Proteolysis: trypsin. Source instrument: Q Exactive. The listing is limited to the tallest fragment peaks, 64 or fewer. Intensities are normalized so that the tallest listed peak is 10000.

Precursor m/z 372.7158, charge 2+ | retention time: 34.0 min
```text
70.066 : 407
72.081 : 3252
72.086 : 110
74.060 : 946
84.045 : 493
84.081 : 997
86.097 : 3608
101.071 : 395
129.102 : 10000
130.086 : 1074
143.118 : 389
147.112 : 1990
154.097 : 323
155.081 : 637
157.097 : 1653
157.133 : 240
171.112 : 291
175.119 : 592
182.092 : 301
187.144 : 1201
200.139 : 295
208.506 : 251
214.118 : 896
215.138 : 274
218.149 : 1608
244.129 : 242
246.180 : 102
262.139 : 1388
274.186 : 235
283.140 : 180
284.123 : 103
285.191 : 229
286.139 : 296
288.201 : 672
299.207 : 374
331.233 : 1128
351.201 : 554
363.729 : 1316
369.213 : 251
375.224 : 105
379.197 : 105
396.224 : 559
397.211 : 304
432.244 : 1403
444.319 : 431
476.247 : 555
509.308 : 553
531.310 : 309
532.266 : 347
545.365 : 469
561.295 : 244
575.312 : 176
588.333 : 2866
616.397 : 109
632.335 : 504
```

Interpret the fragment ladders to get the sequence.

The precursor is at m/z 372.7158, its charge is 2+, and its neutral mass is 743.417 Da.

y series, C-terminal residue first, counted from water plus a proton (19.018):
y1 147.112: +128.094 = K
y2 262.139: +115.027 = D
y3 375.224: +113.085 = L/I
y4 432.244: +57.020 = G
y5 531.310: +99.066 = V
y6 588.333: +57.023 = G
Final y -> MH+: 156.09 = a gap that could be R, or G + V

b series, reading in from the N-terminus, initial value a proton (1.007):
b 157.097: +156.090 = a gap that could be R, or G + V
b 214.118: +57.021 = G

Result: {156.090}GVGLDK, incomplete where a mass is shown. Any L could be I.

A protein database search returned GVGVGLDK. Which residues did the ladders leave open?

156.090 Da is GV, whose residues add up to 156.090.
Whole peptide: calculated 743.418 Da, measured 743.417.

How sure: 0.99
Interpreted peaks:
mz,ion
147.112,y1
262.139,y2
375.224,y3
432.244,y4
531.310,y5
588.333,y6
157.097,b2
214.118,b3
130.086,y1-NH3
244.129,y2-H2O
129.102,a2
143.118,int. GL-CO
171.112,int. GL
286.139,int. GLD
72.081,imm(V)
84.081,imm(K-NH3)
86.097,imm(L/I)